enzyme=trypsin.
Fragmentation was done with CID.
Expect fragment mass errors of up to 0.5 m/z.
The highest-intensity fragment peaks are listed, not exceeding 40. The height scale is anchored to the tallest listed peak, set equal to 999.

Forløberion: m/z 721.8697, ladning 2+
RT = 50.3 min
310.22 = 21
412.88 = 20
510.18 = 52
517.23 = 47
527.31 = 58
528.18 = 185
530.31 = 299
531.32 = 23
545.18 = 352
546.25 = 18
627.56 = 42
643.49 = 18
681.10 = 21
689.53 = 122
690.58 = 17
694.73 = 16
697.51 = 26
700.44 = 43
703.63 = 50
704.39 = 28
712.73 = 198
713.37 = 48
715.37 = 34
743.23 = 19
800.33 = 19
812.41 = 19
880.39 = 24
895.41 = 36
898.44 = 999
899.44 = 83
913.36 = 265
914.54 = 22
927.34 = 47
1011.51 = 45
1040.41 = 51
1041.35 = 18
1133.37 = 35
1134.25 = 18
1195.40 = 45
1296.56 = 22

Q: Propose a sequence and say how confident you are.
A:
1. GMDQIPTGLPGQTK	high

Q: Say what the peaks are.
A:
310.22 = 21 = unknown
412.88 = 20 = unknown
510.18 = 52 = unknown
517.23 = 47 = a5
527.31 = 58 = b5-H2O
528.18 = 185 = b5-NH3
530.31 = 299 = y5
531.32 = 23 = y5 13C
545.18 = 352 = b5
546.25 = 18 = b5 13C
627.56 = 42 = unknown
643.49 = 18 = unknown
681.10 = 21 = unknown
689.53 = 122 = unknown
690.58 = 17 = unknown
694.73 = 16 = unknown
697.51 = 26 = unknown
700.44 = 43 = y7
703.63 = 50 = unknown
704.39 = 28 = unknown
712.73 = 198 = precursor-H2O^2+
713.37 = 48 = unknown
715.37 = 34 = a7
743.23 = 19 = b7
800.33 = 19 = b8
812.41 = 19 = unknown
880.39 = 24 = y9-H2O
895.41 = 36 = b9-H2O
898.44 = 999 = y9
899.44 = 83 = y9 13C
913.36 = 265 = b9
914.54 = 22 = b9 13C
927.34 = 47 = unknown
1011.51 = 45 = y10
1040.41 = 51 = unknown
1041.35 = 18 = unknown
1133.37 = 35 = unknown
1134.25 = 18 = unknown
1195.40 = 45 = b12
1296.56 = 22 = b13

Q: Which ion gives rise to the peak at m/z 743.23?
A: Peak m/z 743.23 -> b7: the first 7 residues (GMDQIPT), charge 1+.